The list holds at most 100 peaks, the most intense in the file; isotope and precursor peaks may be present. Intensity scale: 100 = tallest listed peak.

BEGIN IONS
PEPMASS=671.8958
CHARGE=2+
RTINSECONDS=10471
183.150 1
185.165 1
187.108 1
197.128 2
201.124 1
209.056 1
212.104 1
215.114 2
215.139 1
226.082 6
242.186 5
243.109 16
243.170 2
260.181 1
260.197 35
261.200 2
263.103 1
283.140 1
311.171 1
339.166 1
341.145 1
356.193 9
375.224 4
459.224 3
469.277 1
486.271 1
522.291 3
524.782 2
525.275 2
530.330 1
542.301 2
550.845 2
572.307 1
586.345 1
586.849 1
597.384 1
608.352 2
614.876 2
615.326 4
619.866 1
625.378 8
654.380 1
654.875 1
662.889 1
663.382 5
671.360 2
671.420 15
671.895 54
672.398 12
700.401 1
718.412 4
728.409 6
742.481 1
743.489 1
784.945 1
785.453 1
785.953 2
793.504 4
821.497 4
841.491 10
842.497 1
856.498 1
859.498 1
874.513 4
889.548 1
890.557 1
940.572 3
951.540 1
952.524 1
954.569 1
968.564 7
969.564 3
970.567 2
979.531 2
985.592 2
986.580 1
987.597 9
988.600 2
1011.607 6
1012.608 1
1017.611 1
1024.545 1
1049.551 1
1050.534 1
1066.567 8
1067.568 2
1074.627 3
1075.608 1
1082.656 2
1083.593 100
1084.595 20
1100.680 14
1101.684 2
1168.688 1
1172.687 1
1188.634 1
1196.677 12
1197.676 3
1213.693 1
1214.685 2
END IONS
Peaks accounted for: 260.20 -> y2, 375.22 -> y3, 522.29 -> y4, 718.41 -> y6, 874.51 -> y7, 987.60 -> y8, 1100.68 -> y9, 550.85 -> y9++, 614.88 -> y10++, 243.11 -> b2, 356.19 -> b3, 469.28 -> b4, 625.38 -> b5, 821.50 -> b7, 968.56 -> b8, 1083.59 -> b9, 542.30 -> b9++, 1196.68 -> b10, 242.19 -> y2-H2O, 243.17 -> y2-NH3, 700.40 -> y6-H2O, 856.50 -> y7-H2O, 226.08 -> b2-NH3, 339.17 -> b3-NH3, 608.35 -> b5-NH3, 951.54 -> b8-NH3, 1066.57 -> b9-NH3, 215.11 -> a2, 597.38 -> a5, 793.50 -> a7, 940.57 -> a8, 1168.69 -> a10, 662.89 -> p-H2O++, 663.38 -> p-NH3++, 671.90 -> p++, 197.13 -> internal PV, 263.10 -> internal FD, 459.22 -> internal PVFD, 572.31 -> internal PVFDL, 261.20 -> y2 isotope, 672.40 -> p++ isotope, 969.56 -> b8 isotope, 970.57 -> b8 2nd isotope, 988.60 -> y8 isotope, 1067.57 -> b9-NH3 isotope, 1084.60 -> b9 isotope, 1101.68 -> y9 isotope, 1197.68 -> b10 isotope
Top hit: NQLLRPVFDLK [99%]
Modifications: none | Formula: C62H103N17O16 | Theoretical neutral mass: 1341.7769 Da | Matched intensity: 80% | Bonds covered: 9 of 10 | Organism: Chlorobaculum tepidum | Precursor neutral mass: 1341.777 Da | Order not fixed by the main ion series: P6-V7

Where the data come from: Biological source: Chlorobaculum tepidum TLS. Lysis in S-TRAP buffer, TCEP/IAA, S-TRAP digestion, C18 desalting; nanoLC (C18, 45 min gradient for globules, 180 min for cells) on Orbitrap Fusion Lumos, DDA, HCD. Conditions of this sample: material: whole cell lysate; time: 40 hours post incubation. The protease here was trypsin. Fragmentation method: HCD.